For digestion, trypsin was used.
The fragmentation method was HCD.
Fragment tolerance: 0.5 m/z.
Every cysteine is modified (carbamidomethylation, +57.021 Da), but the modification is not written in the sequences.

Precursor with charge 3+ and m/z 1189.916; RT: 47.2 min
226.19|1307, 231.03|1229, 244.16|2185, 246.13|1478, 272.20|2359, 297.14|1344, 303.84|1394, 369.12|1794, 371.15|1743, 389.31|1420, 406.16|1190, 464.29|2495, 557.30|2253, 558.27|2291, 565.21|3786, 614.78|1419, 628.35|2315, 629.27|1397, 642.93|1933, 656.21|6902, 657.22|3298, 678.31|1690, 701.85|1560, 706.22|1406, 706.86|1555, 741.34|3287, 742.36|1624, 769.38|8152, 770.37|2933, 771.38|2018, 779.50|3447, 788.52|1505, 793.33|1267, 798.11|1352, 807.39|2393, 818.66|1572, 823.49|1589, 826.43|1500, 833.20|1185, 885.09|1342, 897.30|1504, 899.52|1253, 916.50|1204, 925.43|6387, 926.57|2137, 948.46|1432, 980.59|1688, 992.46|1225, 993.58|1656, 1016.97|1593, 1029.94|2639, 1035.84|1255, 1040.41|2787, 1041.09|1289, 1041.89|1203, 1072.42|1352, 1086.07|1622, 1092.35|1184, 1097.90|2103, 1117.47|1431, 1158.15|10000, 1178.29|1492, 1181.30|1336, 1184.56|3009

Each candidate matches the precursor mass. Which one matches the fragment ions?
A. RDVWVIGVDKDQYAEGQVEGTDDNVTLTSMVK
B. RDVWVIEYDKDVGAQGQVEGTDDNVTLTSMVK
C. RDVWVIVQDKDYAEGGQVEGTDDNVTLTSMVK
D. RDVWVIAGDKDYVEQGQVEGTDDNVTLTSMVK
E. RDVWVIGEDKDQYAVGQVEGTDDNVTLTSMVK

A, sequence RDVWVIGVDKDQYAEGQVEGTDDNVTLTSMVK.

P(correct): 99%
Fragment assignments:
m/z 246.13: y2
m/z 464.29: y4
m/z 565.21: y5
m/z 678.31: y6
m/z 779.50: y7
m/z 992.46: y9
m/z 272.20: b2
m/z 371.15: b3
m/z 557.30: b4
m/z 656.21: b5
m/z 769.38: b6
m/z 826.43: b7
m/z 925.43: b8
m/z 1040.41: b9
m/z 823.49: b14²⁺
m/z 916.50: b16²⁺
m/z 980.59: b17²⁺
m/z 1029.94: b18²⁺
m/z 244.16: a2
m/z 657.22: b5 iso1
m/z 770.37: b6 iso1
m/z 926.57: b8 iso1